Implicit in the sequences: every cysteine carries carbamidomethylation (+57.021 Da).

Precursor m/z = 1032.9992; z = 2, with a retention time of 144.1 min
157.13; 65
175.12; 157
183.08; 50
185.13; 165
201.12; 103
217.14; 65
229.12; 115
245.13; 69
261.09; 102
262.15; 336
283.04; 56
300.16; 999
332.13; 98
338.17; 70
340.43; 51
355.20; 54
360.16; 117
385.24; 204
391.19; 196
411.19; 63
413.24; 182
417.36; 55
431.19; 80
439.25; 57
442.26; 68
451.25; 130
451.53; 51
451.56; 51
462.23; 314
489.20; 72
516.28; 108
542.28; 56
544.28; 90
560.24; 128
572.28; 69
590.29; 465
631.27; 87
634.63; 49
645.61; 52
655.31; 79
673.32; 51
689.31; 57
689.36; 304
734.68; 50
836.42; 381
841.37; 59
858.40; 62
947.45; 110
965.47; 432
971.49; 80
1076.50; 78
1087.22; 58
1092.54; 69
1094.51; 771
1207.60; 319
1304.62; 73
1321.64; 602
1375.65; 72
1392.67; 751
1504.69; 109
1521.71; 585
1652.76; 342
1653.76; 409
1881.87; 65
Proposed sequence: LADLMEANLEEFVQAESR (confidence 0.99)
Formula: C88H141N23O32S
Theoretical neutral mass: 2063.9834 Da
Matched intensity: 87%
Cleavages seen: 16 of 17
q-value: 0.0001
Taxon: Sparus aurata
Precursor neutral mass: 2063.984 Da
Order not shown by the fragments: L1-A2
Fragment annotation: y1 175.12, y2 262.15, y3 391.19, y4 462.23, y5 590.29, y6 689.36, y7 836.42, y8 965.47, y9 1094.51, y10 1207.60, y11 1321.64, y12 1392.67, y13 1521.71, y14 1652.76, b2 185.13, b3 300.16, b4 413.24, b5 544.28, b6 673.32, b8 858.40, b9 971.49, y5-H2O 572.28, y8-H2O 947.45, y9-H2O 1076.50, y11-NH3 1304.62, y12-NH3 1375.65, y13-NH3 1504.69, b6-H2O 655.31, b8-NH3 841.37, a2 157.13, a4 385.24, a5 516.28, int DL-CO 201.12, int LM-CO 217.14, int DL 229.12, int LM 245.13, int ME 261.09, int MEA 332.13, int DLM 360.16, int ADLM 431.19, int DLME 489.20, y14 iso1 1653.76

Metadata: The sample was obtained from Sparus aurata. Recorded for this sample: material: liver; trial: overcrowding; time: 54 days. Digested with trypsin. The measurements were made on Q Exactive.